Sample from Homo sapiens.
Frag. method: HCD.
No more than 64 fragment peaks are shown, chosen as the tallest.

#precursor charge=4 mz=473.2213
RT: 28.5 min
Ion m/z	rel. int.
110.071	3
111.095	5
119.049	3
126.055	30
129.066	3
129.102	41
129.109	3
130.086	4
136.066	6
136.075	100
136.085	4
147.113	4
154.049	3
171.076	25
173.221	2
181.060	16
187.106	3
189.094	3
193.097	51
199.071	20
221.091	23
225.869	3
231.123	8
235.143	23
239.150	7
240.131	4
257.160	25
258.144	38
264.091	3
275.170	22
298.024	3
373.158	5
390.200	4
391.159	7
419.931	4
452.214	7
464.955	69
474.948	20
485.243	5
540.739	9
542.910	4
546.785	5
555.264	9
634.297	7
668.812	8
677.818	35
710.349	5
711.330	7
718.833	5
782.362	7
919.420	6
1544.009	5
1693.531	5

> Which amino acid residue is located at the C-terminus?
K, that is, lysine.

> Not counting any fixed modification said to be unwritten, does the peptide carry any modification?
Nope.

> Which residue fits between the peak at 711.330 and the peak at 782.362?
The gap amounts to 71.032; the matching residue is alanine (A) at residue mass 71.037.

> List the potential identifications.
ESGYVSGYKHAGTYDQK
Confidence: high
Other candidates: none found

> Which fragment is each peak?
110.071 (immonium H); 129.102 (y1-H2O); 130.086 (y1-NH3); 136.075 (immonium Y); 147.113 (y1); 199.071 (b2-H2O); 257.160 (y2-H2O); 258.144 (y2-NH3); 275.170 (y2); 390.200 (y3); 452.214 (y12 3+); 485.243 (y13 3+); 634.297 (y11 2+); 668.812 (y12-H2O 2+); 677.818 (y12 2+); 711.330 (y6); 718.833 (y13-NH3 2+); 782.362 (y7); 919.420 (y8)